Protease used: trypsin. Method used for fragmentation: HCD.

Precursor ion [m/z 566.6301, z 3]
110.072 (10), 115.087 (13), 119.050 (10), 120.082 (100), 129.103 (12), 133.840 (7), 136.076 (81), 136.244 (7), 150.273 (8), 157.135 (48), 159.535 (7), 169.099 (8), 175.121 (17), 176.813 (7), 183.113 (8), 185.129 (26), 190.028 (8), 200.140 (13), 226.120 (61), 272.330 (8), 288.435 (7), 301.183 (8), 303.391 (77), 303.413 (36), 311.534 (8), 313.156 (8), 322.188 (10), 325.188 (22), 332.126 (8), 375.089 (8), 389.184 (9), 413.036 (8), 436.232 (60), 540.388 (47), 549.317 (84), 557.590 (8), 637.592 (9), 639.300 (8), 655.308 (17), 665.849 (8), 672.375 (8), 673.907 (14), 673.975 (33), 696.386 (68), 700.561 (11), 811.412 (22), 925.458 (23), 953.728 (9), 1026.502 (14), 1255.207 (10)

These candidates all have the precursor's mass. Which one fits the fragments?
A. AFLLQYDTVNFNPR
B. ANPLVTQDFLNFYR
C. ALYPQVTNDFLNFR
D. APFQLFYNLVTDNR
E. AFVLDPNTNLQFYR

The answer is C.

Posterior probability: 0.99
Peak identities: 120.082 [F immonium] | 136.076 [Y immonium] | 157.135 [a(2)] | 175.121 [y(1)] | 185.129 [b(2)] | 226.120 [int(PQ)] | 322.188 [y(2)] | 325.188 [int(PQV)] | 389.184 [int(YPQ)] | 436.232 [y(3)] | 549.317 [y(4)] | 655.308 [int(PQVTND)] | 672.375 [b(6)] | 696.386 [y(5)] | 811.412 [y(6)] | 925.458 [y(7)] | 1026.502 [y(8)]